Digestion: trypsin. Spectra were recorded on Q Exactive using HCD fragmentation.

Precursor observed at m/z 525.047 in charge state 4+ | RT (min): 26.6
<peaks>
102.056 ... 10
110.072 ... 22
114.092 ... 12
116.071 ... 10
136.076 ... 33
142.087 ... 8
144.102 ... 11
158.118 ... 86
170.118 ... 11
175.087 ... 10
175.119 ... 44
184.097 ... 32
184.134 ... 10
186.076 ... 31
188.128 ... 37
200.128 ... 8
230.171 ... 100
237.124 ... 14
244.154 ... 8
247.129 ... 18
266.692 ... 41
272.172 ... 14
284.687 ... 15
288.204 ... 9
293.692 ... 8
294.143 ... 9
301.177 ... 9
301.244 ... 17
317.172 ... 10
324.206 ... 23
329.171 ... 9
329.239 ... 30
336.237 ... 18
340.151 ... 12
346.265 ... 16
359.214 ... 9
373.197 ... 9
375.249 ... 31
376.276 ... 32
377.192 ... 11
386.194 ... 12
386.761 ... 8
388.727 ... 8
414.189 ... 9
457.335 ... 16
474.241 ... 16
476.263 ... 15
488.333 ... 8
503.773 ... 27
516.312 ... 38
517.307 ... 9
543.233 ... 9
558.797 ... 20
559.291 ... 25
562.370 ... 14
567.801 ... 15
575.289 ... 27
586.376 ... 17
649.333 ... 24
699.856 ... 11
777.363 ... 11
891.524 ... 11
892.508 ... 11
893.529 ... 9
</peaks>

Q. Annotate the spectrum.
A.
intact tag 230.171
y2++ 266.692
immonium Y 136.076
y1 376.276
y6++ 503.773
y7-NH3++ 559.291
y8++ 649.333
y3++ 324.206
y7-H2O++ 558.797
b3 586.376
b2 457.335
b3-H2O++ 284.687
y7++ 567.801
y9++ 699.856
immonium E 102.056
y4++ 388.727
b3++ 293.692

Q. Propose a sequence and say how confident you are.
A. VK(+229.16)ELTYQTEEDRK(+229.16) (0.99)

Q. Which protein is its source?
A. Myosin-2 (Myh2, G3UW82), residues 1854 to 1866; it is shared, with other genes numbering 4.